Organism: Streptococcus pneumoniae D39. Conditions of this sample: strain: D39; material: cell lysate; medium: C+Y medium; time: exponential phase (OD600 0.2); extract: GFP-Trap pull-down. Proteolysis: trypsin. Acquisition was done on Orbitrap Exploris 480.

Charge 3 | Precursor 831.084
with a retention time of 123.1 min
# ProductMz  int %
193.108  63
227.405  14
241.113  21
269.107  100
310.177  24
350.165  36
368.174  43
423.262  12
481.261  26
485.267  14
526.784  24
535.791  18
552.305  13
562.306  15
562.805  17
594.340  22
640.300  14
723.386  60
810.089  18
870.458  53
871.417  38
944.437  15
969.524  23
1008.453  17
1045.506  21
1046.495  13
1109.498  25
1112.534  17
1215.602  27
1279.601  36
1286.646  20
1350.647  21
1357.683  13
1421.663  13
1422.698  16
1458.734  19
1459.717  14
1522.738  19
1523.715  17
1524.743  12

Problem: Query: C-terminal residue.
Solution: It is lysine (K).

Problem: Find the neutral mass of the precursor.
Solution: 2490.230 Da, calculated as (m/z − 1.00728) × 3.

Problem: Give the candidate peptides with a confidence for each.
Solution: HMVLLEFVTAAGITHGM(ox)DELYK (very strong, 98%)

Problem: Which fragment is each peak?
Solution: 241.113 [a2] | 269.107 [b2] | 310.177 [y2] | 350.165 [b3-H2O] | 368.174 [b3] | 423.262 [y3] | 481.261 [b4] | 485.267 [b8^2] | 526.784 [b9-H2O^2] | 535.791 [b9^2] | 552.305 [y4] | 562.306 [b10-H2O^2] | 562.805 [b10-H2O^2 M+1] | 594.340 [b5] | 640.300 [y11^2] | 723.386 [b6] | 870.458 [b7] | 969.524 [b8] | 1008.453 [y8] | 1109.498 [y9] | 1215.602 [y11-CH4SO] | 1279.601 [y11] | 1286.646 [y12-CH4SO] | 1350.647 [y12] | 1357.683 [y13-CH4SO] | 1421.663 [y13] | 1458.734 [y14-CH4SO] | 1522.738 [y14]